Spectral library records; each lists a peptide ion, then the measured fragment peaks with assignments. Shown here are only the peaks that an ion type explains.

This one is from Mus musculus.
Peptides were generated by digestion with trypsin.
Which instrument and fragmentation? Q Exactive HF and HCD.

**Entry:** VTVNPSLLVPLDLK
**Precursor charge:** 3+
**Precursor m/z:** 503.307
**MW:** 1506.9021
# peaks
129.102   27 [y1-H2O],
130.086   10 [y1-NH3],
147.113   28 [y1],
173.128   14 [a2],
183.149   19 [internal PL-CO],
201.123   26 [b2],
211.143   12 [internal PL],
212.103   4 [internal NP],
214.118   8 [internal VN],
260.197   45 [y2],
280.166   11 [internal PSL-H2O],
282.180   6 [b3-H2O],
298.175   8 [internal PSL],
326.171   79 [internal PLD],
375.222   22 [y3],
411.260   25 [internal PSLL],
414.235   12 [b4],
425.238   6 [internal VPLD],
439.254   16 [internal PLDL],
488.305   12 [y4],
510.327   7 [internal PSLLV],
511.286   5 [b5],
580.308   11 [b6-H2O],
585.359   100 [y5],
598.317   5 [b6],
684.427   21 [y6],
693.389   13 [b7-H2O],
711.402   10 [b7],
797.510   12 [y7],
910.600   6 [y8]
$$$$
Match probability: 99%